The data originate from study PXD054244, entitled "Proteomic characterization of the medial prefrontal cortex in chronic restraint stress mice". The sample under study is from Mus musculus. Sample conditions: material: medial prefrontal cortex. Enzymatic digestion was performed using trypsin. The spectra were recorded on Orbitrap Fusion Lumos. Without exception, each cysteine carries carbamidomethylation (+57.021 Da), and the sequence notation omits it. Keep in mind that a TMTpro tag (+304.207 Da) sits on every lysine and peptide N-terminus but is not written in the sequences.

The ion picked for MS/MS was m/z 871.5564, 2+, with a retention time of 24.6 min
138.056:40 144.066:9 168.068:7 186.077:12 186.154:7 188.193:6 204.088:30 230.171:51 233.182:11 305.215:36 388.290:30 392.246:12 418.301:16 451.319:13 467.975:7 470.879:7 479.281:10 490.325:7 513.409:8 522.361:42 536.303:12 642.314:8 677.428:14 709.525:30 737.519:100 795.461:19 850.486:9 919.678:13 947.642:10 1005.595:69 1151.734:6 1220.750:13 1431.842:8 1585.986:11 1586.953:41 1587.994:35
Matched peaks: {"451.319": "y(1)", "522.361": "y(2)", "795.461": "y(5)", "1005.595": "y(7)", "737.519": "b(1)", "947.642": "b(3)", "1220.750": "b(6)", "709.525": "a(1)", "305.215": "whole tag"}
First choice: KPISADAK
Confidence: 90%
PTMs: only the fixed ones; Molecular formula: C60[13C]21H139N13[15N]6O21; Precursor error: +3.6 ppm; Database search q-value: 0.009; From protein: Four and a half LIM domains protein 1 (Fhl1, P97447)